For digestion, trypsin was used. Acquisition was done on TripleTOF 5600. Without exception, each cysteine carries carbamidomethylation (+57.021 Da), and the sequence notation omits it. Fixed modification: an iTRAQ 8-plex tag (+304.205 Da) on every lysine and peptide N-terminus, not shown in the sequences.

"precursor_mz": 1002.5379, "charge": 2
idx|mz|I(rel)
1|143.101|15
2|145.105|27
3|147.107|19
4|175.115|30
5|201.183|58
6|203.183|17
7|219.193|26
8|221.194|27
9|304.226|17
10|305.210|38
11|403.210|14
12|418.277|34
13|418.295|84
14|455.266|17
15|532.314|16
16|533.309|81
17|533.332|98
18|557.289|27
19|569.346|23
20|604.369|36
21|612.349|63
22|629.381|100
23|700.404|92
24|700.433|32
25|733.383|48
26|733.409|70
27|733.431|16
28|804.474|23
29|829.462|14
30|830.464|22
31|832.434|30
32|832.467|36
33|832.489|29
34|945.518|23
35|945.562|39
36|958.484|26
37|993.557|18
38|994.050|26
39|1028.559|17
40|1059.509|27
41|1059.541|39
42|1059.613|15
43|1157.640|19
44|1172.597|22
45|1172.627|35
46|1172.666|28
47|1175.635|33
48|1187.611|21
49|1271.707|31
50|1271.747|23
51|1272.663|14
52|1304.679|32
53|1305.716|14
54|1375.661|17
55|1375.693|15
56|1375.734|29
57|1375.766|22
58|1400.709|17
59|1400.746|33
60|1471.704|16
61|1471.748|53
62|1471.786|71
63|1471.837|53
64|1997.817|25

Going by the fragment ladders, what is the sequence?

At charge 2+, a precursor m/z of 1002.5379 gives a neutral mass of 2003.061 Da.

The y ions, taken from the C-terminus, build up from water plus a proton (19.018):
y1 175.115: +156.097 = R
y? 532.314: +357.199 = a stretch that the mass alone does not identify
y? 629.381: +97.067 = P
y? 700.404: +71.023 = A
y? 829.462: +129.058 = E
y? 1059.541: +230.079 = a mass that would fit E + T
y? 1172.627: +113.086 = L/I
y? 1271.707: +99.080 = V
y? 1400.746: +129.039 = E
y? 1471.786: +71.040 = A
How far from the last y ion to MH+? 532.28 = a mass that would fit M + P, or N + N, after taking off the terminal +304.21

b series read N-terminus first; origin at a proton (1.007):
b1 418.295: +417.288 = L/I with the terminal +304.21
b2 533.332: +115.037 = D
b3 604.369: +71.037 = A
b4 733.409: +129.040 = E
b5 832.467: +99.058 = V
b6 945.562: +113.095 = L/I
b8 1175.635: +230.073 = a mass that would fit D + D, or E + T
b9 1304.679: +129.044 = E
b10 1375.734: +71.055 = A

These steps get as far as LDAEVL[230.073]EAP[357.199]R, leaving the gaps open. Read L as L or I.

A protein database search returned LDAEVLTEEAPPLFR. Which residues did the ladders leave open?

230.073 = TE (calculated 230.090)
357.199 = PLF (calculated 357.205)
Calculated mass 2003.088 Da; observed 2003.061 Da.

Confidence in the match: confident
Fragment matches: y1 175.115, y4 532.314, y5 629.381, y6 700.404, y7 829.462, y8 958.484, y9 1059.541, y10 1172.627, y11 1271.707, y12 1400.746, y13 1471.786, b1 418.295, b2 533.332, b3 604.369, b4 733.409, b5 832.467, b6 945.562, b8 1175.635, b9 1304.679, b10 1375.734, y5-NH3 612.349, b7-H2O 1028.559, b8-H2O 1157.640, a5 804.474, parent-H2O++ 993.557, parent-NH3++ 994.050, internal PPLF 455.266, cleaved tag 305.210